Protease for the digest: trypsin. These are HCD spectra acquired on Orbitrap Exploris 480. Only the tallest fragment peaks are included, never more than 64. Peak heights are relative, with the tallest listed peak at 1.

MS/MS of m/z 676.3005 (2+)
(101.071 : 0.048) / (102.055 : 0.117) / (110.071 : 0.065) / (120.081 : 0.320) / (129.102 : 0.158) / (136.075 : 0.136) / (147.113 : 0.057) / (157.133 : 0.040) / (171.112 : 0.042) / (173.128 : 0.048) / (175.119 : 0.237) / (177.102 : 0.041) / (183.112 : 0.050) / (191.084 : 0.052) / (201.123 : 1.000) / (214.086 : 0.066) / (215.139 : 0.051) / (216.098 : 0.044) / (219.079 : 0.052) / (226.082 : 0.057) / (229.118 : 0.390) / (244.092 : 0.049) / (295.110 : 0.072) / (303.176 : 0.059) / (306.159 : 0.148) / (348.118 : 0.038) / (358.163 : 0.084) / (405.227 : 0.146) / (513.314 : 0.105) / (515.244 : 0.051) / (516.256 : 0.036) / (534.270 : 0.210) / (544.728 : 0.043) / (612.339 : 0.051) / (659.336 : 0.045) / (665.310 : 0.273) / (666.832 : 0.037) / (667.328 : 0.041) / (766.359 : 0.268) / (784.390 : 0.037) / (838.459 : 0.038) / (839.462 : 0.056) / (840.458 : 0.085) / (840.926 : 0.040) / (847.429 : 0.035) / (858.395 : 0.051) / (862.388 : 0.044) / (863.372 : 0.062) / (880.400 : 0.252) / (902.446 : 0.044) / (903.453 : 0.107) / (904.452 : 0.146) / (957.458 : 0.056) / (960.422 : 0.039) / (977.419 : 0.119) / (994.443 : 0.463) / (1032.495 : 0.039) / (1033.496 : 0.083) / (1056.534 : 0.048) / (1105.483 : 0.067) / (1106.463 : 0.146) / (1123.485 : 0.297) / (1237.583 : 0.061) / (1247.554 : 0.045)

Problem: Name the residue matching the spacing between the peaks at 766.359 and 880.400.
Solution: The two peaks differ by 114.041; this matches asparagine (N), residue mass 114.043.

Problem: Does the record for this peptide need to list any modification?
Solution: No modification to report.

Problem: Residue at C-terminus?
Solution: R (arginine).

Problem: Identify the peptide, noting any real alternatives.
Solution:
* DLENNTMEVMR	very high

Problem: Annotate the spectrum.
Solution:
m/z 102.06: imm. E
m/z 175.12: y(1)
m/z 201.12: a(2)
m/z 216.10: internal NT
m/z 226.08: internal EN-18
m/z 229.12: b(2)
m/z 244.09: internal EN
m/z 306.16: y(2)
m/z 358.16: b(3)
m/z 405.23: y(3)
m/z 516.26: y(4)-18
m/z 534.27: y(4)
m/z 665.31: y(5)
m/z 766.36: y(6)
m/z 862.39: y(7)-18
m/z 863.37: y(7)-17
m/z 880.40: y(7)
m/z 977.42: y(8)-17
m/z 994.44: y(8)
m/z 1105.48: y(9)-18
m/z 1106.46: y(9)-17
m/z 1123.49: y(9)

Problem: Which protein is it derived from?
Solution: Proline--tRNA ligase (proS, Q8A988, Bacteroides thetaiotaomicron), residues 370 to 380 (shared; other genes: 2).

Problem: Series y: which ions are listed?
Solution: y1, y2, y3, y4, y5, y6, y7, y8 and y9.